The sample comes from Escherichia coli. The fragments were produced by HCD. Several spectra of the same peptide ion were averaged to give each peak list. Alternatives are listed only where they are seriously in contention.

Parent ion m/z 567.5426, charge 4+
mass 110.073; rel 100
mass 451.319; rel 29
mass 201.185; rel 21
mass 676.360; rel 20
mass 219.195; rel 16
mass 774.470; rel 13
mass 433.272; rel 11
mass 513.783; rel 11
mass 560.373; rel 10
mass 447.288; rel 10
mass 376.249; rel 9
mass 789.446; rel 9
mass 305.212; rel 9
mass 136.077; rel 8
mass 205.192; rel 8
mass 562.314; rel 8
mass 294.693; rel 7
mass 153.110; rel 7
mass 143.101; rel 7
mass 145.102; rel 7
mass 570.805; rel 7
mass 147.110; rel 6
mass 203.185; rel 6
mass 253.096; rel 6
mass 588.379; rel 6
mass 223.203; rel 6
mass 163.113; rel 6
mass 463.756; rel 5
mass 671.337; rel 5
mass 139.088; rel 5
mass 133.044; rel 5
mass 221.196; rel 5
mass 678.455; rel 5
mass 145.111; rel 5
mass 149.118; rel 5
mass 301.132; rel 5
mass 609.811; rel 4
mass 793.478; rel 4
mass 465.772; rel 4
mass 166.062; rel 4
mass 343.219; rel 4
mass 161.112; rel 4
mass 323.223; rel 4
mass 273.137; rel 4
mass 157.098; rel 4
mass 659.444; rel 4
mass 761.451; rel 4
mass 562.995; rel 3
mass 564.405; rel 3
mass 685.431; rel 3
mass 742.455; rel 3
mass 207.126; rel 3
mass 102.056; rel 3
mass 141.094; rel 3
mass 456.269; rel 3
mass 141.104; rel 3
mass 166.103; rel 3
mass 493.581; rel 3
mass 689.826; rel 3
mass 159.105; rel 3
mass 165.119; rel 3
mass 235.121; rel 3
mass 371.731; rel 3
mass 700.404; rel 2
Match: [+304.2054]-QENIHYEC[+57.0215]FGPHK[+304.2054] [99%]
Chemical formula: C87[13C]14H151N27[15N]2O28S
Protein match: Flavohemoprotein (hmp, P24232)
Peak annotations:
102.056 → imm. E
110.073 → imm. H
133.044 → imm. C(cam)
136.077 → imm. Y
207.126 → internal-PH-CO
235.121 → internal-PH
273.137 → internal-HY-CO
294.693 → y2(2+)
301.132 → internal-HY
305.212 → intact tag
343.219 → y3(2+)
371.731 → y4(2+)
433.272 → b1
451.319 → y1
463.756 → b5(2+)
493.581 → y9(3+)
562.314 → b2
588.379 → y2
609.811 → b7(2+)
671.337 → y8(2+)
676.360 → b3
685.431 → y3
689.826 → b8(2+)
742.455 → y4
761.451 → a4
789.446 → b4